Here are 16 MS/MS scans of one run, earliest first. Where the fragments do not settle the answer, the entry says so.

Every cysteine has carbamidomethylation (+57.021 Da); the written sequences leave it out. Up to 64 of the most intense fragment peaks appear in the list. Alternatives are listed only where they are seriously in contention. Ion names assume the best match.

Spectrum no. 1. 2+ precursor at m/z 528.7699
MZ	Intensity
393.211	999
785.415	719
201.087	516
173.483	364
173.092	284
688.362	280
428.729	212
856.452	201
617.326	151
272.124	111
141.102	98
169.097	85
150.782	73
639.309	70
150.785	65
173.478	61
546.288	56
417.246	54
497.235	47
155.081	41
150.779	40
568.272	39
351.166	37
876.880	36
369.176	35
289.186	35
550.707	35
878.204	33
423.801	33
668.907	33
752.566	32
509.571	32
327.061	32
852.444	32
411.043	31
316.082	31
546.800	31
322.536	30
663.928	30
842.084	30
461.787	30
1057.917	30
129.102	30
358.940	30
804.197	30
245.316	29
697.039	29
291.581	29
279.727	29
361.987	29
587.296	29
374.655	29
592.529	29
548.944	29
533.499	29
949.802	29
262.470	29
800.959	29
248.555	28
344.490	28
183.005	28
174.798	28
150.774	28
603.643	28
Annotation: none
Likeliest peptide: unknown
Neutral mass: 1055.525 Da

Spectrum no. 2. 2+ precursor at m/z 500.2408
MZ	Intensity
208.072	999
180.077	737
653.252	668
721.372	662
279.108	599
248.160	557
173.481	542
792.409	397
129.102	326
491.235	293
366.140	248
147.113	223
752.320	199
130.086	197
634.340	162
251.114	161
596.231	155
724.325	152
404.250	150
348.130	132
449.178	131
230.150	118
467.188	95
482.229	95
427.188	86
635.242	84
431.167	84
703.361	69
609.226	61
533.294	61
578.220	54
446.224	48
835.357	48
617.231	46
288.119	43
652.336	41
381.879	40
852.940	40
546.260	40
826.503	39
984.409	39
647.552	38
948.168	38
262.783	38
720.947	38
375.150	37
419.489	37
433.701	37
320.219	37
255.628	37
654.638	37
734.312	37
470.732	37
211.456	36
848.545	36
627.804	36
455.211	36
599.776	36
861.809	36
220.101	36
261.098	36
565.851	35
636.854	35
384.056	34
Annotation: none
Likeliest peptide: no confident match
Neutral mass: 998.467 Da

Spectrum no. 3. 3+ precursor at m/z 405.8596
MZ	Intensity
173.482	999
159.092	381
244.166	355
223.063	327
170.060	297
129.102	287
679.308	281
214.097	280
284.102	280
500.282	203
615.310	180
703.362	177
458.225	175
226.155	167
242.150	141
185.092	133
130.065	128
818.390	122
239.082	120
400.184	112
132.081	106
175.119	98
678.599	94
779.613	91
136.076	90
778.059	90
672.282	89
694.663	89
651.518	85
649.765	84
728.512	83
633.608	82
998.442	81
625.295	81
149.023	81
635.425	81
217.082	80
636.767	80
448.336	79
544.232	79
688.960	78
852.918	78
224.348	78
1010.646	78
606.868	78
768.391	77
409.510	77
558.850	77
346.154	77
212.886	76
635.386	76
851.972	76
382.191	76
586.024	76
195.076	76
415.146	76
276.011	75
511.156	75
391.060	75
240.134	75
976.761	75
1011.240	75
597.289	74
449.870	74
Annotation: 129.102 [y1-H2O] | 159.092 [immonium W] | 226.155 [y2-H2O] | 242.150 [y4-H2O 2+] | 244.166 [y2] | 284.102 [b2-NH3] | 400.184 [parent-NH3 3+] | 415.146 [internal-PDSD] | 458.225 [y8 2+] | 672.282 [internal-PDSDEK] | 703.362 [y6] | 818.390 [y7]
Likeliest peptide: WNPDSDEKPK (0.90)
PTMs: none | Formula: C53H78N14O19 | Share of listed intensity explained: 27% | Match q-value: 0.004 | Species: Chlamydomonas reinhardtii | Neutral mass: 1214.557 Da | Residues the ladder does not order: W1-N2, S5-K8, P9-K10

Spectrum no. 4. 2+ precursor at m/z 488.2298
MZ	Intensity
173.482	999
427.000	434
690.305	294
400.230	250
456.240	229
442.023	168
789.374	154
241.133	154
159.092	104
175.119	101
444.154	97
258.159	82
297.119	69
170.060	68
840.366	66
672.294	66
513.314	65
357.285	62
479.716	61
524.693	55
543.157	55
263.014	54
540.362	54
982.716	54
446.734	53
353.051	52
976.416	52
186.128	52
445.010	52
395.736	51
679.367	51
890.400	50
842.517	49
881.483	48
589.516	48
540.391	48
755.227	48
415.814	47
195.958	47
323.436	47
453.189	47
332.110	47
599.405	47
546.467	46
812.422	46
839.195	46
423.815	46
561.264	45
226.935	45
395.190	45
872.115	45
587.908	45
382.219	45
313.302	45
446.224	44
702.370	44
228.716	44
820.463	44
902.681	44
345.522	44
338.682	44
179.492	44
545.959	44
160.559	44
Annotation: 159.092 [immonium W] | 175.119 [y1] | 258.159 [a2] | 395.190 [y6 2+] | 479.716 [parent-NH3 2+] | 561.264 [y4] | 672.294 [b5] | 690.305 [y5] | 789.374 [y6]
Likeliest peptide: WVEQEER (0.85); or other (0.15)
PTMs: none | Formula: C42H62N12O15 | Share of listed intensity explained: 17% | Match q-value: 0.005 | Species: Chlamydomonas reinhardtii | Neutral mass: 974.445 Da | Residues the ladder does not order: Q4-E5

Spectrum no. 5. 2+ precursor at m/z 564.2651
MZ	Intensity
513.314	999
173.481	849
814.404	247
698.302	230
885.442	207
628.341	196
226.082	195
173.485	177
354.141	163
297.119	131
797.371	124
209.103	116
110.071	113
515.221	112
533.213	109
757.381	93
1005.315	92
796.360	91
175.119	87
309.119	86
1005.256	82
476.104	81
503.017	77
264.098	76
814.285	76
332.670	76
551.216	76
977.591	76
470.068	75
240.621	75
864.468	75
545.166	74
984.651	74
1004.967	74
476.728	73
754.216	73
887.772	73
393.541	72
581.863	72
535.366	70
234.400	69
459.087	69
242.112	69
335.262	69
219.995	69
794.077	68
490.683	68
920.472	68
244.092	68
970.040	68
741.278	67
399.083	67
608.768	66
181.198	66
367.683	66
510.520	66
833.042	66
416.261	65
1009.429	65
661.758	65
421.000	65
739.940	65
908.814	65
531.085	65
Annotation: none
Likeliest peptide: none found
Neutral mass: 1126.516 Da
Part of the spectrum fits: ENAGEDPGLAR, 2+, precursor 564.77. Ions: 175.119 [y1] | 244.092 [b2] | 416.261 [y4] | 513.314 [y5] | 628.341 [y6] | 757.381 [y7] | 814.404 [y8] | 885.442 [y9]

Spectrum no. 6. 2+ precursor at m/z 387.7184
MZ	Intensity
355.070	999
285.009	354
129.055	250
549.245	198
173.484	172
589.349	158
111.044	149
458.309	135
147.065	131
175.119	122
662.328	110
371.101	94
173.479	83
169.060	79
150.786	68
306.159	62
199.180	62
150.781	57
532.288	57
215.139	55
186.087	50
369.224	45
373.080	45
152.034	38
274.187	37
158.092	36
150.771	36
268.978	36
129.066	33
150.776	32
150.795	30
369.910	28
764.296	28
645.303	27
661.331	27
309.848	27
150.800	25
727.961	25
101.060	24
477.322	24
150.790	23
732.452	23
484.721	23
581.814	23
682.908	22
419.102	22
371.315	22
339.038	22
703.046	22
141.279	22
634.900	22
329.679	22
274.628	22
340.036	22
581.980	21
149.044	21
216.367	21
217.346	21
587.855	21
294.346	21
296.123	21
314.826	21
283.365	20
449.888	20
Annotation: 158.092 [a2] | 169.060 [b2-NH3] | 175.119 [y1] | 186.087 [b2] | 274.187 [y2] | 458.309 [y4] | 589.349 [y5]
Likeliest peptide: GQMAIVR (0.40); or other (0.60)
Neutral mass: 773.422 Da

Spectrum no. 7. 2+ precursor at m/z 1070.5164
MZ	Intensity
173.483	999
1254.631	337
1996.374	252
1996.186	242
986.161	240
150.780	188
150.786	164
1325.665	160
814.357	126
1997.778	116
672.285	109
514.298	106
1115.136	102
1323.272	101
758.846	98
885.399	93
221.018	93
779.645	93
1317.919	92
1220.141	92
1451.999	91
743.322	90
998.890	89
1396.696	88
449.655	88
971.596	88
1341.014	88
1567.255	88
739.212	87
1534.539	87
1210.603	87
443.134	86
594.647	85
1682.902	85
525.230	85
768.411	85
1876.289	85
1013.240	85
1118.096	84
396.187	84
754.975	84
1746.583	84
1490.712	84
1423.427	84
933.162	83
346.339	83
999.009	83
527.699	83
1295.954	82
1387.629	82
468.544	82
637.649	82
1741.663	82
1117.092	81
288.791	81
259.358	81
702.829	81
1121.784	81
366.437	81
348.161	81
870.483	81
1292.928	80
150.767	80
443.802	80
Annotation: none
Likeliest peptide: no peptide assigned
Neutral mass: 2139.018 Da

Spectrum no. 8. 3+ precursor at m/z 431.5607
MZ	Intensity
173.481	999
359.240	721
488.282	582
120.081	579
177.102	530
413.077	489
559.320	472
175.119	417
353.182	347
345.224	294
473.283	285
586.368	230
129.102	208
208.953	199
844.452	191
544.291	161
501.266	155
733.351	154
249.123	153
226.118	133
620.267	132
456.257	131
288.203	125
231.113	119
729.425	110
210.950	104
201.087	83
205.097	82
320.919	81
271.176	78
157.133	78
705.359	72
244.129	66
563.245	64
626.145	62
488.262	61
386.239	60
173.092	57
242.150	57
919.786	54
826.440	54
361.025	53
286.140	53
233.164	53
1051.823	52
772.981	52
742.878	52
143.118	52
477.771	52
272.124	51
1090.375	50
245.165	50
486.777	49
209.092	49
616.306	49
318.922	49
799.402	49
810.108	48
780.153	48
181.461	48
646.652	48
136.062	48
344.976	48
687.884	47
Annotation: none
Likeliest peptide: unknown
Neutral mass: 1291.660 Da
Part of the spectrum fits: GFDKDGLAEALR, 3+, precursor 431.23. Ions: 175.119 [y1] | 205.097 [b2] | 288.203 [y2] | 359.240 [y3] | 488.282 [y4] | 559.320 [y5] | 563.245 [b5] | 620.267 [b6] | 729.425 [y7] | 733.351 [b7] | 844.452 [y8]

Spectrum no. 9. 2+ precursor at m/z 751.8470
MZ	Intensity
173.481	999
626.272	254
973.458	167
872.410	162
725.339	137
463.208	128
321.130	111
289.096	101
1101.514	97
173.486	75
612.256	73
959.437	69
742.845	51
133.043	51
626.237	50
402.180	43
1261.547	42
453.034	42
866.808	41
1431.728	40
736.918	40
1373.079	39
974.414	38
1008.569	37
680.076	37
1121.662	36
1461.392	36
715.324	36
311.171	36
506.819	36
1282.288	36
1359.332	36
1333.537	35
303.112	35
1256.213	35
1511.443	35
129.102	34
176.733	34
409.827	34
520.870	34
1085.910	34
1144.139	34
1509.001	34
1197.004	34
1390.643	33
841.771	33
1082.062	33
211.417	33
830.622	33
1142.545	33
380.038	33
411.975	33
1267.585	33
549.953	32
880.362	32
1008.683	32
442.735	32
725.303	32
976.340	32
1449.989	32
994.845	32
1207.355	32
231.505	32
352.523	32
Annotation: none
Likeliest peptide: unassigned
Neutral mass: 1501.679 Da

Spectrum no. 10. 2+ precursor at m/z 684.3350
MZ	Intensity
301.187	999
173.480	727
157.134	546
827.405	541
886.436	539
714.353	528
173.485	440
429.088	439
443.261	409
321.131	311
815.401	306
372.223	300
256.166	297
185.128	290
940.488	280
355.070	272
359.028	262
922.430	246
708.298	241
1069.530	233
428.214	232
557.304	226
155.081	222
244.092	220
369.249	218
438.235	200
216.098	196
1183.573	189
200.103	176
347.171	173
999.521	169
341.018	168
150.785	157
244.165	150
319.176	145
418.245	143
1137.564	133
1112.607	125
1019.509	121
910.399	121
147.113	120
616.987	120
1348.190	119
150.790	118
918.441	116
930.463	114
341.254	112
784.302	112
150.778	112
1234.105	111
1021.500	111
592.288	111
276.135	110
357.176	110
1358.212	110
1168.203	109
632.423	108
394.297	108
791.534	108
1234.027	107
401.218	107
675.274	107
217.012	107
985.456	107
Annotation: none
Likeliest peptide: unknown
Neutral mass: 1366.655 Da
Part of the spectrum fits: ALNEINQFYQK, 2+, precursor 684.35. Ions: 147.113 [y1] | 185.128 [b2] | 428.214 [b4] | 438.235 [y3] | 827.405 [y6] | 930.463 [b8] | 940.488 [y7] | 1069.530 [y8] | 1183.573 [y9]

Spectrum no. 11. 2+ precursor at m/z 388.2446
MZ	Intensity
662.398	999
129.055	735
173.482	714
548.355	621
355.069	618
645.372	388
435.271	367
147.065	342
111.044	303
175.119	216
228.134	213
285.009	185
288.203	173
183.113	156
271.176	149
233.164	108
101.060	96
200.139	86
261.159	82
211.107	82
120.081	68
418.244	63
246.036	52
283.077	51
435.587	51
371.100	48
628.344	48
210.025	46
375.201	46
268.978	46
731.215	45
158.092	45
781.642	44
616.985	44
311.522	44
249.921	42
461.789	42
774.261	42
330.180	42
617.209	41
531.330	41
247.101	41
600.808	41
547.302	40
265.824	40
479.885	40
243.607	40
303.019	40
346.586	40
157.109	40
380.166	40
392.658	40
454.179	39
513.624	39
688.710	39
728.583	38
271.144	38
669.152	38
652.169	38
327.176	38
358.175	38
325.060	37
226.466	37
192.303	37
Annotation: 120.081 [immonium F] | 157.109 [y1-H2O] | 158.092 [y1-NH3] | 175.119 [y1] | 228.134 [internal-GGL] | 233.164 [a2] | 261.159 [b2] | 271.176 [y2-NH3] | 288.203 [y2] | 375.201 [b4] | 645.372 [y6-NH3] | 662.398 [y6]
Likeliest peptide: LFGGLLR (0.80); or other (0.20)
Neutral mass: 774.475 Da

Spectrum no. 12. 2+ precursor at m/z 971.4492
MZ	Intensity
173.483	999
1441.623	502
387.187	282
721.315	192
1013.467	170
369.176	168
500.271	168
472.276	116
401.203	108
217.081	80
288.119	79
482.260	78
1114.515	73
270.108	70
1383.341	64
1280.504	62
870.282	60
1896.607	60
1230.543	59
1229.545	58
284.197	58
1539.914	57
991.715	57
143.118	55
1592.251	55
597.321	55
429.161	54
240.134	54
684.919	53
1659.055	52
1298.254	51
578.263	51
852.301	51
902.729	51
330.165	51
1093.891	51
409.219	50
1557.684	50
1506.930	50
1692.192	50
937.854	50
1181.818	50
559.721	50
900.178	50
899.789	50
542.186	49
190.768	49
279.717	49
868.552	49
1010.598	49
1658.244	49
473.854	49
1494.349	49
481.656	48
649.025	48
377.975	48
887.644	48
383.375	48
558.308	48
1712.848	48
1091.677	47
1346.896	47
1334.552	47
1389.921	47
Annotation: none
Likeliest peptide: unknown
Neutral mass: 1940.884 Da
Part of the spectrum fits: VASEIPDDTPSSFADFSR, 2+, precursor 970.95. Ions: 387.187 [b4] | 409.219 [y3] | 500.271 [b5] | 597.321 [b6] | 1013.467 [y9] | 1114.515 [y10] | 1229.545 [y11] | 1441.623 [y13]

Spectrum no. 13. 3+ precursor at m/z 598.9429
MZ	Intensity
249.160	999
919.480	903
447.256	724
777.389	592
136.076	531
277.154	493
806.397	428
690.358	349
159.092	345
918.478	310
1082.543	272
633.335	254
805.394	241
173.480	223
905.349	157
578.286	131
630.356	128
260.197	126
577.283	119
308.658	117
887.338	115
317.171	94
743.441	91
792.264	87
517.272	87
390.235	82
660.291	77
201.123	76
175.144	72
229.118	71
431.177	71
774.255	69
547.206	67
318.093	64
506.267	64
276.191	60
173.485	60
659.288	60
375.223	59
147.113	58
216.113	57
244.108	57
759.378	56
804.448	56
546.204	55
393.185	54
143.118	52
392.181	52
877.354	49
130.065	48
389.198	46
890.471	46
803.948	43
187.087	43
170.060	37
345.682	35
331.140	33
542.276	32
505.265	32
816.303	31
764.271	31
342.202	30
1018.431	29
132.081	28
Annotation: none
Likeliest peptide: unidentified
Neutral mass: 1793.807 Da

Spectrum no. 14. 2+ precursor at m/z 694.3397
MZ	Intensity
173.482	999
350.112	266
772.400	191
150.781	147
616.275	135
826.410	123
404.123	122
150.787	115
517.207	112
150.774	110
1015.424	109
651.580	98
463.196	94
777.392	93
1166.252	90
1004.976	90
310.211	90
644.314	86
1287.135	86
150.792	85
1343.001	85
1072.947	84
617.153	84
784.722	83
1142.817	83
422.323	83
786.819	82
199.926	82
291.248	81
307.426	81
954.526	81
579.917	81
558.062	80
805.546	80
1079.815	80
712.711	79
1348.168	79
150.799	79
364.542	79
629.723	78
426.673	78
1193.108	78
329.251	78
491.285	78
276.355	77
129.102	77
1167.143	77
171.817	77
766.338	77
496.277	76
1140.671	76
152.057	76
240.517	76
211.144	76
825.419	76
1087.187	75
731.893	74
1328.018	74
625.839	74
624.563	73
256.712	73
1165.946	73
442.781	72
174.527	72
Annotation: none
Likeliest peptide: unknown
Neutral mass: 1386.665 Da

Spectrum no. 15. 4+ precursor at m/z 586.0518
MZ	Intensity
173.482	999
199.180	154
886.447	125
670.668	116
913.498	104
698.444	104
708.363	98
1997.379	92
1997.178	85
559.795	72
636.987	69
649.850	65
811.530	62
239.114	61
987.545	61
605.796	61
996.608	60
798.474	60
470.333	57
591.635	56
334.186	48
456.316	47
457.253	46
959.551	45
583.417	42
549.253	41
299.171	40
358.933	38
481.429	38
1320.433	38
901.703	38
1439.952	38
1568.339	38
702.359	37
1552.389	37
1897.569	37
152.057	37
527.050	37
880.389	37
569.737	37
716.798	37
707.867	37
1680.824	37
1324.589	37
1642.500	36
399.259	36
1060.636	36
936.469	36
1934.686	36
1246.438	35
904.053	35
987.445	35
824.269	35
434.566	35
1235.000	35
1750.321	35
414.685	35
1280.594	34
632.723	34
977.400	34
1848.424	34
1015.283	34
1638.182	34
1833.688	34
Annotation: none
Likeliest peptide: no peptide assigned
Neutral mass: 2340.178 Da
Part of the spectrum fits: SSGGALDLPLIK, 2+, precursor 585.84. Ions: 470.333 [y4] | 583.417 [y5] | 698.444 [y6] | 811.530 [y7] | 996.608 [y10]

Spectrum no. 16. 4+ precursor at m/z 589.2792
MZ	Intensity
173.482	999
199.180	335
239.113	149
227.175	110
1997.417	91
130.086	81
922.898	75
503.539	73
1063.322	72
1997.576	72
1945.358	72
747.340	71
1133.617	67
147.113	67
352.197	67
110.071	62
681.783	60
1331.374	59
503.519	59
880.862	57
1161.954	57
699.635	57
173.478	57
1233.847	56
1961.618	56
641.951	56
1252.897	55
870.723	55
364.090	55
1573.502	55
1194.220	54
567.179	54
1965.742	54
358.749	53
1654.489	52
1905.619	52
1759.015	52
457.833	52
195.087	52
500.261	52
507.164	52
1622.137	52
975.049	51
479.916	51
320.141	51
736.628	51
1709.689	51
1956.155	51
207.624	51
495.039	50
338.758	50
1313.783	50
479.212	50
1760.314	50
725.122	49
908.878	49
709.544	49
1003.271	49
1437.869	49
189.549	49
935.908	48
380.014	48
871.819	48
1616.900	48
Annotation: none
Likeliest peptide: not identified
Neutral mass: 2353.088 Da

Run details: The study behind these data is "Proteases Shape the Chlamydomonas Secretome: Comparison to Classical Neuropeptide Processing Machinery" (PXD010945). Derived from Chlamydomonas reinhardtii. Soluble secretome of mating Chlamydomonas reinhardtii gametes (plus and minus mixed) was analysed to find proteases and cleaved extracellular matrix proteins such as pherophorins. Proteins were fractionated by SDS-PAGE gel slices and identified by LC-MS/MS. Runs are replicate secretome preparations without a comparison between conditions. Soluble mating secretome separated by SDS-PAGE, gel slices in-gel digested with trypsin; nanoUPLC C18 reversed-phase, 3-35% acetonitrile gradient, Orbitrap Fusion DDA; Mascot search. Sample details: material: soluble secretome of mating gametes; extract: SDS-PAGE gel slice, tryptic digest. The digesting enzyme was trypsin. The instrument in this experiment was Orbitrap Fusion; ions were fragmented by HCD.